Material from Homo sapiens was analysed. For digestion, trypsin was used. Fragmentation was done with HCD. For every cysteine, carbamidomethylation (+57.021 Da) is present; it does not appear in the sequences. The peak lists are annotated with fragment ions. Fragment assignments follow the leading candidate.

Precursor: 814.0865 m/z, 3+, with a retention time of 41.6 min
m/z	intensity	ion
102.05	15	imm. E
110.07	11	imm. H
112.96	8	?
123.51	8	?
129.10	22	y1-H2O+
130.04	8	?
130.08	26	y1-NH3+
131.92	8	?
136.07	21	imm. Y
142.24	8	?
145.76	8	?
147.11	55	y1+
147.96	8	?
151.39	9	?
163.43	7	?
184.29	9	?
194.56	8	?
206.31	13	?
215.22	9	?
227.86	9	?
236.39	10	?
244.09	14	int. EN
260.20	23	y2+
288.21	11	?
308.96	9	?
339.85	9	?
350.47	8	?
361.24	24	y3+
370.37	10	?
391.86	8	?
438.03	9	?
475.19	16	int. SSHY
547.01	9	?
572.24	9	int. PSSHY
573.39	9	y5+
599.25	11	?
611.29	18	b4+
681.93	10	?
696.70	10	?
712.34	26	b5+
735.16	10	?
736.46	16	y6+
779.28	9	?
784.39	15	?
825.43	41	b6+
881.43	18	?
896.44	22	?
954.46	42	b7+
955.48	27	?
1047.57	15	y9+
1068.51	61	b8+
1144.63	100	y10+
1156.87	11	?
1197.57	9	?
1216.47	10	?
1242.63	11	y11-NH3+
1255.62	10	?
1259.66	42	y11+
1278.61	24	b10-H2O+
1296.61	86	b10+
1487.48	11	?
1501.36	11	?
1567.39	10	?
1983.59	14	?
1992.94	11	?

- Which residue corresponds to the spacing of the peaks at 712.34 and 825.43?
  Gap 113.09: leucine or isoleucine (L/I), residue mass 113.08.

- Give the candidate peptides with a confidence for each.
  1) QRYYTIENLDPSSHYVITLK (high, 99%)